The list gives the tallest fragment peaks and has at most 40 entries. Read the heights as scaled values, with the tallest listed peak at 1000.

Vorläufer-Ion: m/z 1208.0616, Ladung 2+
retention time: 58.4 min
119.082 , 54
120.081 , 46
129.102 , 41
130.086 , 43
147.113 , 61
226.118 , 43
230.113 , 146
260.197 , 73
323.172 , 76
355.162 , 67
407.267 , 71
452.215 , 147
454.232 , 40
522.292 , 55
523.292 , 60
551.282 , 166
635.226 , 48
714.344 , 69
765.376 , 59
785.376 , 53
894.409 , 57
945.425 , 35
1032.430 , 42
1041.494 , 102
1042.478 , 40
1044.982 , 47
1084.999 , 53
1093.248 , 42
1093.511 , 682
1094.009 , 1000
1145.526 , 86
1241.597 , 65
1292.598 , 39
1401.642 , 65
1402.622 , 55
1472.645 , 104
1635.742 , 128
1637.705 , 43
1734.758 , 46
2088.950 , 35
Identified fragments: 1094.009 [y18^2 isotope], 1093.511 [y18^2], 551.282 [int PPQEV], 452.215 [int PPQE], 230.113 [b2], 1635.742 [y13], 1472.645 [y12], 1041.494 [y8], 323.172 [int QPP], 260.197 [y2], 407.267 [y3], 714.344 [int PPQEVY], 355.162 [int PQE], 1241.597 [y10], 1401.642 [y11], 147.113 [y1], 765.376 [y6], 894.409 [y7], 522.292 [y4], 1084.999 [y18-17^2], 1044.982 [y17^2], 120.081 [immonium F], 130.086 [y1-17], 226.118 [int QP], 129.102 [y1-18], 454.232 [int PQEV], 2088.950 [y17]
Top hit: TQPPQEVYAC[Carbamidomethyl]SIFENEDFLK - confident
PTMs: carbamidomethylation on C10; Calculated monoisotopic mass: 2414.1100 Da; Precursor mass error: -0.6 ppm; Bond coverage: 13 of 19; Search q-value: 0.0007; Protein's organism: Homo sapiens; Precursor neutral mass: 2414.109 Da; Termini: one end was not made by the enzyme

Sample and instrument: Protease for the digest: trypsin. Fragmentation was carried out by HCD, with Q Exactive as the instrument.